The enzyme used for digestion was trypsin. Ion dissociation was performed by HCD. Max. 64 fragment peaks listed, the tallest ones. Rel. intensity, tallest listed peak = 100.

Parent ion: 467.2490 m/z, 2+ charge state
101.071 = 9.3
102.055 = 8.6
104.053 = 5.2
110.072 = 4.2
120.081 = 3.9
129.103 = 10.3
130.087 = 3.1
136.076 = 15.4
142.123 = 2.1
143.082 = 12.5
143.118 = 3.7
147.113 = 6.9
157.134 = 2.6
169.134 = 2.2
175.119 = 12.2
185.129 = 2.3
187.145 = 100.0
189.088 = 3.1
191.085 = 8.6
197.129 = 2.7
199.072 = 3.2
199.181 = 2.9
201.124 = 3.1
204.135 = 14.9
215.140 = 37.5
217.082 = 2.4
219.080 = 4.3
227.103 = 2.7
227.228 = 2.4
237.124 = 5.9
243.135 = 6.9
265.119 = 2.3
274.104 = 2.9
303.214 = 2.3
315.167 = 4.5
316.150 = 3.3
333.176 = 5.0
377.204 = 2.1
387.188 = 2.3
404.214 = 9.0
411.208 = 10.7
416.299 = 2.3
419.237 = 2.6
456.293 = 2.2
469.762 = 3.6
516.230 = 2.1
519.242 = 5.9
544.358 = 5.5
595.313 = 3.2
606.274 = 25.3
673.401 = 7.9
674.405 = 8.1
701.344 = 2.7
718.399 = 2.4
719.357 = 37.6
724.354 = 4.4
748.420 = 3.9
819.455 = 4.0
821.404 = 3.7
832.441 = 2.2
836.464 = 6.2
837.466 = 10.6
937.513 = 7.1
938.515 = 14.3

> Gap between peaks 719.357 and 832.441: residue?
The separation is 113.084, consistent with leucine or isoleucine (L/I) at residue mass 113.084.

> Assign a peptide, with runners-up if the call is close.
  TLLSDAEGK (confident, 99%)

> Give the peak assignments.
102.055 imm(E) | 129.103 y1-H2O | 130.087 y1-NH3 | 147.113 y1 | 187.145 a2 | 197.129 b2-H2O | 201.124 internal-LS | 204.135 y2 | 215.140 b2 | 274.104 internal-SDA | 315.167 y3-H2O | 316.150 y3-NH3 | 333.176 y3 | 387.188 y4-NH3 | 404.214 y4 | 519.242 y5 | 606.274 y6 | 701.344 y7-H2O | 719.357 y7 | 832.441 y8

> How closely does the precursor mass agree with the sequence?
The calculated m/z is 467.2480, so the error is +2.1 ppm.

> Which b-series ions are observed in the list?
b2.

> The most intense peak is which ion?
The peak at m/z 187.145 is the ion a2, which here means the first 2 residues (TL), charge 1+, minus CO.

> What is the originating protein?
Myosin-9 isoform X1 (myh9b, A0AC58J082), residues 1290 to 1298.